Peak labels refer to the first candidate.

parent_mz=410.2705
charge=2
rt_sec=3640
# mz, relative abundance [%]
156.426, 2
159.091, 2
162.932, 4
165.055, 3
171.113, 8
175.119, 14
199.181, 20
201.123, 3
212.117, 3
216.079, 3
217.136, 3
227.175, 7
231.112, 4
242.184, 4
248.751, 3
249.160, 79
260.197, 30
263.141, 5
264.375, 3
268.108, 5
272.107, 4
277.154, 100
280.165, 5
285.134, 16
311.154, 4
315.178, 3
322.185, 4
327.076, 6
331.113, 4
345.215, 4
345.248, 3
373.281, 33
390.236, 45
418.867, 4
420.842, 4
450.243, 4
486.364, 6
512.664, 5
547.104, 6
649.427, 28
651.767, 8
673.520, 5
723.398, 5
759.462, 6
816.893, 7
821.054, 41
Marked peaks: y3 373.28, y2 260.20, y5 649.43, b2 171.11, y4 486.36, y2-18 242.18
Sequence: AVYILIK (prob. 95%)
PTMs: none; Elemental formula: C41H70N8O9; Share of listed intensity explained: 19%; Bonds covered: 4 of 6; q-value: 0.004; Precursor neutral mass: 818.526 Da; Cleavage: one end was not made by the enzyme

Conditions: Conditions of this sample: organism: Carassius carassius. The digest was prepared with trypsin. Source instrument: Q Exactive.